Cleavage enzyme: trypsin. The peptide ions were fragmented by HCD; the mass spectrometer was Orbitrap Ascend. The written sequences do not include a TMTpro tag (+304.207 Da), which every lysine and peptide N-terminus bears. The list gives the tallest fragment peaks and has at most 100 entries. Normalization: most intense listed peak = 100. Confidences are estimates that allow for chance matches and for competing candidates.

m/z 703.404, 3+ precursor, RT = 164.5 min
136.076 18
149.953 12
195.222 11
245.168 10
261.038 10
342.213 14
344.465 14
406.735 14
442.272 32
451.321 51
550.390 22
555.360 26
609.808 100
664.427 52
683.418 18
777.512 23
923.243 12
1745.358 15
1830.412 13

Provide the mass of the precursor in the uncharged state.
It comes to 2107.190 Da, via (m/z − 1.00728) × 3.

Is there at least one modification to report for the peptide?
Nope.

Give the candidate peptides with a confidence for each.
1) HLQEYQDLLNVK, secure

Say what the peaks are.
b7²⁺: 609.808
y3: 664.427
y1: 451.321
b1: 442.272
b2: 555.360
y4: 777.512
y2: 550.390
b3: 683.418
Imm-Y: 136.076
b3²⁺: 342.213
b4²⁺: 406.735